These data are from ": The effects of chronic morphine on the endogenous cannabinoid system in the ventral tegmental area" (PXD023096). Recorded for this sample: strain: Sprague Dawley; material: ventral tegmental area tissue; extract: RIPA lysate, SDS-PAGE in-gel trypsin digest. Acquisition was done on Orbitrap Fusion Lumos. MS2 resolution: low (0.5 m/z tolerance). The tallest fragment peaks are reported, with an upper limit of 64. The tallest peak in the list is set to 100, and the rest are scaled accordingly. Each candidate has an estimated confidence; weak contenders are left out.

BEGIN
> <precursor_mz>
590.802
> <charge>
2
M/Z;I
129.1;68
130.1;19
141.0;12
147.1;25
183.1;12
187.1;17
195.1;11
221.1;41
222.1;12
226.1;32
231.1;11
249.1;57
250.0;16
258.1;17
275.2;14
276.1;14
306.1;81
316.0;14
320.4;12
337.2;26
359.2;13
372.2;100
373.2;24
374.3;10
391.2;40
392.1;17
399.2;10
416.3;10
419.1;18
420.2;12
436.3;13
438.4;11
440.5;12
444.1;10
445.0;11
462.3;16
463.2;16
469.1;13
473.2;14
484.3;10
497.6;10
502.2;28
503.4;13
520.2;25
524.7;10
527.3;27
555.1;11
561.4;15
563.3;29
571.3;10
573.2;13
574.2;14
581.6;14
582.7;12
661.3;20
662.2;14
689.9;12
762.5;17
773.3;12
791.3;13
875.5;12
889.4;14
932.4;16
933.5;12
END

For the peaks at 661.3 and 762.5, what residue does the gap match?
The difference is 101.2, which corresponds to threonine (T), residue mass 101.0.

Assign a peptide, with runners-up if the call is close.
(pyro)-QHGLTSTTPQK (prob. 99%)

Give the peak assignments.
| m/z | ion |
|---|---|
| 129.1 | y1-H2O |
| 147.1 | y1 |
| 221.1 | a2 |
| 231.1 | b2-H2O |
| 249.1 | b2 |
| 258.1 | y2-NH3 |
| 275.2 | y2 |
| 306.1 | b3 |
| 372.2 | y3 |
| 373.2 | y3 isotope |
| 391.2 | a4 |
| 419.1 | b4 |
| 438.4 | y8 2+ |
| 473.2 | y4 |
| 502.2 | b5-H2O |
| 503.4 | b5-H2O isotope |
| 520.2 | b5 |
| 574.2 | y5 |
| 661.3 | y6 |
| 762.5 | y7 |
| 791.3 | b8-H2O |
| 875.5 | y8 |
| 932.4 | y9 |
| 933.5 | y9 isotope |

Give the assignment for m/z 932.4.
The ion y9 gives the peak at m/z 932.4; it corresponds to the last 9 residues (GLTSTTPQK), charge 1+.

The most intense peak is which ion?
Peak m/z 372.2 -> y3: the last 3 residues (PQK), charge 1+.

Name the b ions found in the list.
b2, b3, b4 and b5.